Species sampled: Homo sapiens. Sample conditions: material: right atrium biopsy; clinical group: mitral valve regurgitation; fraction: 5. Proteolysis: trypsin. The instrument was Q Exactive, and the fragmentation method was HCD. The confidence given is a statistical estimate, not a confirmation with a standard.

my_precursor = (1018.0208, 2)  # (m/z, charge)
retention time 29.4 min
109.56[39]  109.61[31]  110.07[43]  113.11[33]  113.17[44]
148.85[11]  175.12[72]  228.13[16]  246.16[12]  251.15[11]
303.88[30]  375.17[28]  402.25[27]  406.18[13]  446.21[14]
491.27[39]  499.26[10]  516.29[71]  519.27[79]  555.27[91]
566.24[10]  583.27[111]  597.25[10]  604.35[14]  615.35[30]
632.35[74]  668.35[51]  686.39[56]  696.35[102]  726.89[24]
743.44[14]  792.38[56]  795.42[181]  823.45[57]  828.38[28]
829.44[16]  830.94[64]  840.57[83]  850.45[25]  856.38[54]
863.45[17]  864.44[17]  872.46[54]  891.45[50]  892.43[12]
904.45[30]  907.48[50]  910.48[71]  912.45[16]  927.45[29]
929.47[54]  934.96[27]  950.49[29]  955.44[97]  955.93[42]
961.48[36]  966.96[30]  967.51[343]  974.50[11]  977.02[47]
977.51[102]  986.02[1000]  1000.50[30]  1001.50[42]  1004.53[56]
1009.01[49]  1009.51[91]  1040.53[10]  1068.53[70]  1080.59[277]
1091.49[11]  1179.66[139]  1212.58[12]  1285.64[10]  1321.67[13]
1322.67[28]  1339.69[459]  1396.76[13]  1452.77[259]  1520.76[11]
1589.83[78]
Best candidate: INM[Oxidation]AHLC[Carbamidomethyl]VIGSHAVNGVAR
ID confidence: firm, 99%
Mods: oxidation on M3 and carbamidomethylation on C7 | Theoretical neutral mass: 2034.0251 Da | Precursor error: +0.9 ppm | Matched intensity: 84% | Bond coverage: 17 of 18 | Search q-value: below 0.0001 | Protein: Glycogen phosphorylase, brain form (PYGB, P11216) | Residues: 440-458 | Neutral mass: 2034.027 Da | Order taken from the database: G16-V17
Ion assignments:
| m/z | ion |
|---|---|
| 110.07 | imm. H |
| 175.12 | y1 |
| 228.13 | b2 |
| 246.16 | y2 |
| 251.15 | int HL |
| 375.17 | b3 |
| 402.25 | y4 |
| 446.21 | b4 |
| 499.26 | y5-NH3 |
| 516.29 | y5 |
| 519.27 | b5-CH4SO |
| 555.27 | a5 |
| 566.24 | b5-NH3 |
| 583.27 | b5 |
| 615.35 | y6 |
| 632.35 | b6-CH4SO |
| 668.35 | a6 |
| 686.39 | y7 |
| 696.35 | b6 |
| 726.89 | y14 2+ |
| 792.38 | b7-CH4SO |
| 795.42 | y15 2+ |
| 823.45 | y8 |
| 828.38 | a7 |
| 830.94 | y16 2+ |
| 856.38 | b7 |
| 872.46 | y17-CH4SO 2+ |
| 891.45 | b8-CH4SO |
| 904.45 | y17 2+ |
| 910.48 | y9 |
| 927.45 | a8 |
| 929.47 | y18-CH4SO 2+ |
| 955.44 | b8 |
| 961.48 | y18 2+ |
| 967.51 | y10 |
| 986.02 | p-CH4SO 2+ |
| 1004.53 | b9-CH4SO |
| 1009.01 | p-H2O 2+ |
| 1009.51 | p-NH3 2+ |
| 1040.53 | a9 |
| 1068.53 | b9 |
| 1080.59 | y11 |
| 1179.66 | y12 |
| 1212.58 | b11 |
| 1285.64 | b12-CH4SO |
| 1321.67 | y13-H2O |
| 1322.67 | y13-NH3 |
| 1339.69 | y13 |
| 1452.77 | y14 |
| 1589.83 | y15 |